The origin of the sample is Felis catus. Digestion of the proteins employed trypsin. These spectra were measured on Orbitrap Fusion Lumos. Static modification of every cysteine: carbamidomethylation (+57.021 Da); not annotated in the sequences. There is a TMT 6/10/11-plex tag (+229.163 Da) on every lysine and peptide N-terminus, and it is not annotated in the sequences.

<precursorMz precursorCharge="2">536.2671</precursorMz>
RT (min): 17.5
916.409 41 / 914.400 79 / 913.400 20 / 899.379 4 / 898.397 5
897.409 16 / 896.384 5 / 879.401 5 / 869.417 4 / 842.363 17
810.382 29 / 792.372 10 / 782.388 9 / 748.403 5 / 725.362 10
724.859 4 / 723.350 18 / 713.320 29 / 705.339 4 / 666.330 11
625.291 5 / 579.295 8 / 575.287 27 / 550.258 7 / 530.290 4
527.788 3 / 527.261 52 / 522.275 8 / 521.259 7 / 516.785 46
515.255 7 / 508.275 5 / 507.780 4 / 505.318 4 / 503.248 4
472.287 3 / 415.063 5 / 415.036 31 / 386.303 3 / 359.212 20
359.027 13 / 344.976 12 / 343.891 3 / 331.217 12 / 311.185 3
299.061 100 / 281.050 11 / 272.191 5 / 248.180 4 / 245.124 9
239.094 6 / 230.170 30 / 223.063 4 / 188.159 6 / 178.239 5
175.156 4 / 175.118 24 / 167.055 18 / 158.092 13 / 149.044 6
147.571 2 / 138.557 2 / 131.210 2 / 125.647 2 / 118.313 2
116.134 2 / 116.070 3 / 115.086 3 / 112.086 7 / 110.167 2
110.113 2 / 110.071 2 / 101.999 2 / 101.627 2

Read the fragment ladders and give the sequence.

The neutral mass calculated from the precursor m/z 536.2671 and charge 2+ is 1070.520 Da.

Reading the y ions from the C-terminus, with water plus a proton (19.018) as the start:
y1 175.118: +156.100 = R
y(n) 550.258: +375.140 = a stretch of undetermined residues
y(n) 713.320: +163.062 = Y
Going from the last y ion to the whole peptide (MH+): 358.21 = E with the terminal +229.16

b series from the N-terminal end, starting value H+ (1.007):
b1 359.212: +358.205 = E with the terminal +229.16
b2 522.275: +163.063 = Y
b3 579.295: +57.020 = G
b4 666.330: +87.035 = S
b5 723.350: +57.020 = G
b6 810.382: +87.032 = S
b7 897.409: +87.027 = S
From the final b ion to the full peptide (MH+, water subtracted): 156.11 = R

Assigned peptide EYGSGSSR, theoretical mass 1070.520 Da.

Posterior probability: 99%
Ion assignments: 112.09 imm R-NH3; 158.09 y1-NH3; 175.12 y1; 230.17 tag ion; 245.12 y2-NH3; 331.22 a1; 359.21 b1; 522.28 b2; 527.26 p-H2O(2+); 550.26 y6; 579.30 b3; 666.33 b4; 705.34 b5-H2O; 713.32 y7; 723.35 b5; 782.39 a6; 792.37 b6-H2O; 810.38 b6; 869.42 a7; 879.40 b7-H2O; 897.41 b7